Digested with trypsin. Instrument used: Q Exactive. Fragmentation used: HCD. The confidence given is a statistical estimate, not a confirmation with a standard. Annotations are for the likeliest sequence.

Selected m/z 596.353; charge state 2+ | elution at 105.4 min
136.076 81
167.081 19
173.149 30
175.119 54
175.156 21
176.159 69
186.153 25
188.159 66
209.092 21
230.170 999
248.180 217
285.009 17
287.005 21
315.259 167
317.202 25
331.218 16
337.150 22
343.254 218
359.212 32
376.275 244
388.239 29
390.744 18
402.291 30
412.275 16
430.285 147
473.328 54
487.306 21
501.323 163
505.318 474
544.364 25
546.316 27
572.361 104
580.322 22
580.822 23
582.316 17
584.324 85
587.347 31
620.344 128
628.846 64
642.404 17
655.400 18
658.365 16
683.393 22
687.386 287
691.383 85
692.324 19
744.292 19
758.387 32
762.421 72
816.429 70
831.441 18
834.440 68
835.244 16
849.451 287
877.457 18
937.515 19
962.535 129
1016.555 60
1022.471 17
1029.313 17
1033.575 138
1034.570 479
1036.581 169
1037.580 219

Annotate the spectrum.
230.170 = cleaved tag | 315.259 = a1 | 343.254 = b1 | 376.275 = y1 | 402.291 = a2 | 412.275 = b2-H2O | 430.285 = b2 | 473.328 = a3 | 487.306 = y2-H2O | 501.323 = b3 | 505.318 = y2 | 544.364 = a4 | 572.361 = b4 | 587.347 = parent-H2O(2+) | 620.344 = y3 | 687.386 = b5 | 691.383 = y4 | 762.421 = y5 | 816.429 = b6 | 831.441 = y6-H2O | 849.451 = y6

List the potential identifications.
(tmt)-LSAADEK(tmt)
Confidence in the match: near certain, 99%

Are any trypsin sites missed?
Zero missed sites.

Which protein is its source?
Transport and Golgi organization protein 1 homolog (MIA3, Q5JRA6), residues 1552 to 1558.